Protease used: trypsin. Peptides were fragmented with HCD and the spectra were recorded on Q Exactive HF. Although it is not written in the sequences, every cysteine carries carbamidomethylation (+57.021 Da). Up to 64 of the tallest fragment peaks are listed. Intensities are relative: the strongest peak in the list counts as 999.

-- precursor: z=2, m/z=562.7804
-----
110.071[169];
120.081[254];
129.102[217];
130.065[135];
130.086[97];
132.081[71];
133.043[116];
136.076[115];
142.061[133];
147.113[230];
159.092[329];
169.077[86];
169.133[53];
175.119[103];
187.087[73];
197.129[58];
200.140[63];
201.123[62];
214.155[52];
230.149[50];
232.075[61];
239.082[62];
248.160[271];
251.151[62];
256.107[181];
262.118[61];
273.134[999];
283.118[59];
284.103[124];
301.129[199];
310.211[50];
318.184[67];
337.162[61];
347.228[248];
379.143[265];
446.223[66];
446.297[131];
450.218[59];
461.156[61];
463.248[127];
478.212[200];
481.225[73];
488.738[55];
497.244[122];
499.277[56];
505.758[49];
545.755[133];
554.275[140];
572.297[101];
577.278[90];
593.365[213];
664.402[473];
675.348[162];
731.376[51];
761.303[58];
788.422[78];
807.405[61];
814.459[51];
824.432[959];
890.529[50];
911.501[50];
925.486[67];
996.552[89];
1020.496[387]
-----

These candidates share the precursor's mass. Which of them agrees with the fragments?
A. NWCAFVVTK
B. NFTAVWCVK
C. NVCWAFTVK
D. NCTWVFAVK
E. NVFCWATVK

A, which is NWCAFVVTK. The b and y ion matches total 10 for A, 3 for B, 3 for C, 2 for D and 3 for E.

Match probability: 99%
Marked peaks: imm F at 120.081, y1-H2O at 129.102, y1-NH3 at 130.086, imm C(cam) at 133.043, y1 at 147.113, imm W at 159.092, internal VT at 201.123, y2-H2O at 230.149, internal CA at 232.075, y2 at 248.160, a2 at 273.134, b2-H2O at 283.118, b2-NH3 at 284.103, b2 at 301.129, y3 at 347.228, internal CAF at 379.143, y4 at 446.297, b3 at 461.156, internal CAFV at 478.212, y8-NH3^2+ at 497.244, y8^2+ at 505.758, y5 at 593.365, y6 at 664.402, b6-NH3 at 761.303, y7-NH3 at 807.405, y7 at 824.432